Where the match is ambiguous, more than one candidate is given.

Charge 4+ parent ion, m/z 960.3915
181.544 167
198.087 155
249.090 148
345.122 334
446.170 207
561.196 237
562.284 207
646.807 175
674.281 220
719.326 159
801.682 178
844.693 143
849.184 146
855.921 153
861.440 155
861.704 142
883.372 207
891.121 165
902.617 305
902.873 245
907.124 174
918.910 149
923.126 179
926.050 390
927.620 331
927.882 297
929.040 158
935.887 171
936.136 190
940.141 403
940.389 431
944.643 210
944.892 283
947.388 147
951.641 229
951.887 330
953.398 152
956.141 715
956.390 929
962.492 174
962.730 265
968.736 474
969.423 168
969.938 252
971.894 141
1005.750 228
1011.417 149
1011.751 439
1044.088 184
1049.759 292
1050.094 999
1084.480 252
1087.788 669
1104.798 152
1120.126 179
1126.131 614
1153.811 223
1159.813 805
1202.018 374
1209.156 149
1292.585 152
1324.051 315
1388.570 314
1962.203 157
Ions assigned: b3-H2O+ (198.087) | b4-H2O+ (345.122) | b5-H2O+ (446.170) | b6-H2O+ (561.196) | y5+ (562.284) | y12++ (646.807) | b7-H2O+ (674.281) | y8+ (861.440) | y17++ (918.910) | prec-NH3++++ (956.141) | prec-NH3++++ isotope (956.390) | y9+ (962.492) | y27+++ (1011.417) | y27+++ isotope (1011.751) | y28+++ (1049.759) | y28+++ isotope (1050.094) | y20++ (1084.480)
Putative peptide: GGTM[Oxidation]TDLDEQEDESM[Oxidation]ETTGKDEDENSTGNKGEQTK (0.90)
Modifications: oxidation on M4 and oxidation on M15
Chemical formula: C147H236N42O74S2
Error: -1.8 ppm
Explained intensity: 32%
Backbone bonds with an ion: 8 of 34
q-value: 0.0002
Neutral mass: 3837.537 Da

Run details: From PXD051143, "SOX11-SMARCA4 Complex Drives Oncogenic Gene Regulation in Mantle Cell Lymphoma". Sample origin: Homo sapiens. Experimental condition: strain: JVM2; material: nuclear protein extract; genotype: BioID2-SOX11 fusion; treatment: doxycycline 0.1 ug/mL and biotin 50 uM; time: 24 h; extract: streptavidin pull-down of biotinylated proteins. Proteins were digested with trypsin. The mass spectrometer used was Orbitrap Fusion Lumos, with HCD as the fragmentation method.